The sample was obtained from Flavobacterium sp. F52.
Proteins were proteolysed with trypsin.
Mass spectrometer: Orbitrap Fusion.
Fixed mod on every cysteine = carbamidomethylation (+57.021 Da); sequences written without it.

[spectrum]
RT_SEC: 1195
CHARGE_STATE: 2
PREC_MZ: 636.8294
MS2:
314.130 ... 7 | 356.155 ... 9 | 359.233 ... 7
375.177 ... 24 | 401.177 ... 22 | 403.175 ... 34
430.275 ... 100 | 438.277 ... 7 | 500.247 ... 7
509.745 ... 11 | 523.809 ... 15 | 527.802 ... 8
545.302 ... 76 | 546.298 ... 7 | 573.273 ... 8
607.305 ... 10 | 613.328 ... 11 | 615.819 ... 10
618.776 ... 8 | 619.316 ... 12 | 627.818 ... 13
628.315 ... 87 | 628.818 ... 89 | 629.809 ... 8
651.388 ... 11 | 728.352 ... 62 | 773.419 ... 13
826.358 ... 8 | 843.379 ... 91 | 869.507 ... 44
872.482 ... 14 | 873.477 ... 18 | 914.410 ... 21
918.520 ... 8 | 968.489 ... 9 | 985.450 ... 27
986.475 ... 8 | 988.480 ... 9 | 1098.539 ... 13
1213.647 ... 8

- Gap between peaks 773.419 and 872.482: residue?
  The spacing comes out at 99.063. That corresponds to valine (V), residue mass 99.068.

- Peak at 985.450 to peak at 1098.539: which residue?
  The gap comes to 113.089. The residue that fits is leucine or isoleucine (L/I), residue mass 113.084.

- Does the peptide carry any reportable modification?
  No.

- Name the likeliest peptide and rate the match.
  1. RDEVLDDAAIR | 99%

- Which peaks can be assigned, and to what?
  359.233: y3 | 401.177: b3 | 430.275: y4 | 500.247: b4 | 545.302: y5 | 613.328: b5 | 627.818: parent-H2O++ | 628.315: parent-NH3++ | 628.818: parent-NH3++ iso1 | 728.352: b6 | 773.419: y7 | 826.358: b7-NH3 | 843.379: b7 | 872.482: y8 | 914.410: b8 | 985.450: b9 | 1098.539: b10

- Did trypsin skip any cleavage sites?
  1, located after R1.

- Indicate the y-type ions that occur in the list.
  y3, y4, y5, y7 and y8.